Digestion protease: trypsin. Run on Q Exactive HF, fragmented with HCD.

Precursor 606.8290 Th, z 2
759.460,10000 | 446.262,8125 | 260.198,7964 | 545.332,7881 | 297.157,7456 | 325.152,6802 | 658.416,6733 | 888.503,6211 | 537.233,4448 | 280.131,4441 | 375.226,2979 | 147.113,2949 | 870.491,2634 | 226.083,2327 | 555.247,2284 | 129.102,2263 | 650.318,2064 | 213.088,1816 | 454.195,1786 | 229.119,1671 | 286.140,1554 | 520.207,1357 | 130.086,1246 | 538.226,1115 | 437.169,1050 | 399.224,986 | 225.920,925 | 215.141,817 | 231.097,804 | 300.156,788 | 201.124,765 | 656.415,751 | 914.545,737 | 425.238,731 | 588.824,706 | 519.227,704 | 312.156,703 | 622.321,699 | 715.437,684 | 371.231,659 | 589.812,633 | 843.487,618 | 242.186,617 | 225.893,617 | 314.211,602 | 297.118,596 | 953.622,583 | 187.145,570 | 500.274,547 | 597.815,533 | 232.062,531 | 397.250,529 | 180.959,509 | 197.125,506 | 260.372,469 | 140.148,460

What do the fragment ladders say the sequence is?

The precursor appears at m/z 606.8290 with charge 2+; its neutral mass is 1211.643 Da.

y series, reading in from the C-terminus, initial value water plus a proton (19.018):
y1 147.113: +128.095 = K
y2 260.198: +113.085 = L/I
y3 375.226: +115.028 = D
y4 446.262: +71.036 = A
y5 545.332: +99.070 = V
y6 658.416: +113.084 = L/I
y7 759.460: +101.044 = T
y8 888.503: +129.043 = E
Spacing between the final y ion and MH+: 324.15 = an unread stretch

From the N-terminus, the b series, with one proton (1.007) as its origin:
b ion 226.083: +225.076 = an unread stretch
b ion 325.152: +99.069 = V
b ion 454.195: +129.043 = E
b ion 555.247: +101.052 = T

Combined: {225.076}VETLVADLK. These steps give only the mass of each gap. Read L as L or I.

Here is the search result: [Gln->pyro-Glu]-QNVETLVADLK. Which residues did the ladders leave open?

225.076 Da is [Gln->pyro-Glu]-QN, whose residues add up to 225.075.
Calculated mass 1211.640 Da; observed 1211.643 Da.

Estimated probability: 99%
Peak assignments: 147.113 (y1); 260.198 (y2); 375.226 (y3); 446.262 (y4); 545.332 (y5); 658.416 (y6); 759.460 (y7); 888.503 (y8); 226.083 (b2); 325.152 (b3); 454.195 (b4); 555.247 (b5); 129.102 (y1-H2O); 130.086 (y1-NH3); 242.186 (y2-H2O); 371.231 (y7-H2O 2+); 870.491 (y8-H2O); 437.169 (b4-NH3); 537.233 (b5-H2O); 650.318 (b6-H2O); 297.157 (a3); 187.145 (internal-TL-CO); 201.124 (internal-VE-CO); 213.088 (internal-ET-H2O); 215.141 (internal-TL); 229.119 (internal-VE); 231.097 (internal-ET); 286.140 (internal-VAD); 300.156 (internal-ADL); 314.211 (internal-TLV); 399.224 (internal-LVAD)